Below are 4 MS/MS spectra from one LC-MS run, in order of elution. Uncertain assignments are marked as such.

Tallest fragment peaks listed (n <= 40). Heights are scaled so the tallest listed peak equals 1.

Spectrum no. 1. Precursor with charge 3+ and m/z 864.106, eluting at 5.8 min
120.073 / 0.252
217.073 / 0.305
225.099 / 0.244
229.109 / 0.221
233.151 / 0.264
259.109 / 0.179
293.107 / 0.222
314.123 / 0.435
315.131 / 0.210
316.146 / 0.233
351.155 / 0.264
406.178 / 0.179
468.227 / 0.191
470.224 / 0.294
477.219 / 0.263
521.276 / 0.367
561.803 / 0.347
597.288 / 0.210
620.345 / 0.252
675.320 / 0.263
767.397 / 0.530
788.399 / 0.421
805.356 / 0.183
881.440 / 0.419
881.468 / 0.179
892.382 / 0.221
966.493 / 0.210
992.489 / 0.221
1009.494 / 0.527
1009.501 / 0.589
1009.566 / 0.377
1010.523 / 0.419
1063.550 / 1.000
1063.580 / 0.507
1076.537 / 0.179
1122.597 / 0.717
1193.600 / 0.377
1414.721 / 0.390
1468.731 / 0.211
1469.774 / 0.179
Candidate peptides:
- VGH[Carbamidomethyl]LGVFNQIYEIPTDTFLLEK (0.30)
- [Carbamidomethyl]-VGHLGVFNQIYEIPTDTFLLEK (0.05)
Observed mass: 2589.296 Da
Assigned peaks for the first candidate: {"1122.597": "b10", "1009.501": "b9", "767.397": "b7", "1063.580": "y9", "1414.721": "b12", "521.276": "b5", "561.803": "b10 2+", "675.320": "PTDTFL internal", "620.345": "b6", "992.489": "b9-NH3", "1468.731": "y12", "966.493": "y8", "881.468": "b8"}

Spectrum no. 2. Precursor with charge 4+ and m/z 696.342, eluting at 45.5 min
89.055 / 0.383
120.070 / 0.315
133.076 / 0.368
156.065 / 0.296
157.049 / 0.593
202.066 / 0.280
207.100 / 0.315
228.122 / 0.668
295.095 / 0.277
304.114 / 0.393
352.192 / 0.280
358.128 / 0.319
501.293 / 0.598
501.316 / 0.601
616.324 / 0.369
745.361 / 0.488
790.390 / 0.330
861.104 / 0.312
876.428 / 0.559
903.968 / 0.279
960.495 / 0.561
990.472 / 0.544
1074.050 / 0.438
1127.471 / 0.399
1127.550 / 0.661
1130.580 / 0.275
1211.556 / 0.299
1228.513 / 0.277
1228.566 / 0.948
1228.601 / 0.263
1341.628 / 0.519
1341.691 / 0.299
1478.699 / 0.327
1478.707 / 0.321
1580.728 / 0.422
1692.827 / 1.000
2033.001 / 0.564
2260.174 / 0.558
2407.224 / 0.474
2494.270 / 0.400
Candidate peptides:
- [Carbamidomethyl]-GSSSFLNLNILTHLTHNMEDVLNR (0.35)
Observed mass: 2781.339 Da
Assigned peaks: {"1692.827": "y14", "1228.566": "y10", "1127.550": "y9", "501.316": "y4", "2033.001": "y17", "960.495": "y16 2+", "876.428": "y7", "2260.174": "y19", "990.472": "y8", "1341.628": "y11", "745.361": "y6", "2407.224": "y20", "1074.050": "y18 2+", "2494.270": "b22", "616.324": "y5", "790.390": "y13 2+", "1478.707": "y12", "358.128": "b4-H2O", "861.104": "y22 3+", "1211.556": "y10-NH3", "352.192": "LTH internal", "1130.580": "y19 2+"}

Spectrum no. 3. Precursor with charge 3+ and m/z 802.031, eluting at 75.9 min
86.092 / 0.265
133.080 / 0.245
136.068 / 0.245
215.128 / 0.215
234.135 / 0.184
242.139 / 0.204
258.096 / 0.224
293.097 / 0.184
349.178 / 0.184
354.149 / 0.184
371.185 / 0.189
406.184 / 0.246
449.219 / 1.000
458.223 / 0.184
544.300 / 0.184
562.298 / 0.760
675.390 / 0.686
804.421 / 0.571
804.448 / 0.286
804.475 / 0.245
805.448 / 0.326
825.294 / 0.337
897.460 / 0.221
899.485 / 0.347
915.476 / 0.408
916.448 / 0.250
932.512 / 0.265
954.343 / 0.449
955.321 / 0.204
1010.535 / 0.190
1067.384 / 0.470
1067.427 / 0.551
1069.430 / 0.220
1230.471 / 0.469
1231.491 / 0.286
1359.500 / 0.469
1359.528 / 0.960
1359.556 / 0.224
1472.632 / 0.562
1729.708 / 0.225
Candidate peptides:
- N[Deamidated]DDNIDHEIYELQEILTNSK (0.75)
- NDDN[Deamidated]IDHEIYELQEILTNSK (0.20)
Observed mass: 2403.071 Da
Assigned peaks for the first candidate: {"449.219": "y4", "1359.528": "b11", "562.298": "y5", "675.390": "y6", "1472.632": "b12", "1067.427": "b9", "1230.471": "b10", "954.343": "b8", "915.476": "y8-NH3", "825.294": "b7", "804.448": "y7", "1231.491": "b10 iso1", "932.512": "y8", "916.448": "y15 2+", "1729.708": "b14", "371.185": "ELQ internal", "458.223": "y8-NH3 2+", "234.135": "y2", "544.300": "y5-H2O"}

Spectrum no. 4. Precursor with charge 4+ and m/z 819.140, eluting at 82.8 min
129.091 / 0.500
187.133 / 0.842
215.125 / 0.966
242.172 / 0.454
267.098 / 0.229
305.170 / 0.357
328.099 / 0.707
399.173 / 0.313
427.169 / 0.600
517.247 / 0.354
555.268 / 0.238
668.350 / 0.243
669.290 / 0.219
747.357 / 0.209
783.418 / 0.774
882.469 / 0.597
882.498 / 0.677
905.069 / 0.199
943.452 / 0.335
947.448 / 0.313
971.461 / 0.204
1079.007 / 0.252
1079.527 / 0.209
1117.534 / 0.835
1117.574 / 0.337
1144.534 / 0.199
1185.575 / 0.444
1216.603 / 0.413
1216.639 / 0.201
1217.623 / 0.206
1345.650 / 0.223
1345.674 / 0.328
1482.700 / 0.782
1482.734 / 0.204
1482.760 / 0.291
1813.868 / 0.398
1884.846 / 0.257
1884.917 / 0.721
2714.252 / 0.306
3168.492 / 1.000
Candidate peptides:
- TLLKPDDVMDGVASMIHEVGIEAM[Carbamidomethyl]FPDGTK (0.15)
- TLLKPDDVMDGVASMIH[Carbamidomethyl]EVGIEAMFPDGTK (0.10)
Observed mass: 3272.531 Da
Assigned peaks for the first candidate: {"783.418": "b7", "882.498": "b8", "1185.575": "b11", "1813.868": "y16-H2O", "305.170": "y3", "517.247": "y5"}

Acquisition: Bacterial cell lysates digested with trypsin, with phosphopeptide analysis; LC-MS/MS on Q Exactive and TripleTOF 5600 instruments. Sample details: organism: Helicobacter pylori. Peptides were produced with trypsin as the protease.